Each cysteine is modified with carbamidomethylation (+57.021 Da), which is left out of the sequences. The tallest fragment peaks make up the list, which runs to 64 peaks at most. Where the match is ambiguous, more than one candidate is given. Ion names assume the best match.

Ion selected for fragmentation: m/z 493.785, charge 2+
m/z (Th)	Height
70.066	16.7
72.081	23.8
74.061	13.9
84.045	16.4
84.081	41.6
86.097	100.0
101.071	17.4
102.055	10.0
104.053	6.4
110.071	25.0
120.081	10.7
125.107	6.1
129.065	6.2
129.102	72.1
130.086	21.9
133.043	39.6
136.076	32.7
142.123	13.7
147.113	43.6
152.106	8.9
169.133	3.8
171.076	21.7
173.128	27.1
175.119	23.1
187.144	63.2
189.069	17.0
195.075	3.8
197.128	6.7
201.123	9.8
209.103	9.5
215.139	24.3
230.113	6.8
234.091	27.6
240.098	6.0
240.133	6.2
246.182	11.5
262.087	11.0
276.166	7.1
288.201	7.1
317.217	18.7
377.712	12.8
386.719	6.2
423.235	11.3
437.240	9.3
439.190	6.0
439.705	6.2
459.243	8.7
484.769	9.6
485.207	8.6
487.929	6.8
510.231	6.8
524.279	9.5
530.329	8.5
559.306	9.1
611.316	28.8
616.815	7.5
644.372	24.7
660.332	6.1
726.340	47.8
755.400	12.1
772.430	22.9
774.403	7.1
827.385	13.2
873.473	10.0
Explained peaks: 86.10 -> L/I immonium, 129.10 -> y1-H2O, 187.14 -> a2, 147.11 -> y1, 84.08 -> K-NH3 immonium, 644.37 -> y6, 215.14 -> b2, 72.08 -> V immonium, 772.43 -> y7, 130.09 -> y1-NH3, 317.22 -> y3, 101.07 -> Q immonium, 84.05 -> Q-NH3 immonium, 74.06 -> T immonium, 755.40 -> y7-NH3, 246.18 -> y2, 873.47 -> y8, 437.24 -> y8²⁺, 530.33 -> y5, 197.13 -> b2-H2O, 386.72 -> y7²⁺
Candidate sequences: {"LTQNNVAVK": "99%"}
Modified residues: none | Formula: C42H75N13O14 | Share of listed intensity explained: 50% | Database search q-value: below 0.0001 | Measured neutral mass: 985.555 Da | Order not fixed by the main ion series: N5-V6

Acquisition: Sample origin: Nasonia vitripennis. Peptides were produced with trypsin as the protease. Mass spectrometer used: Q Exactive HF.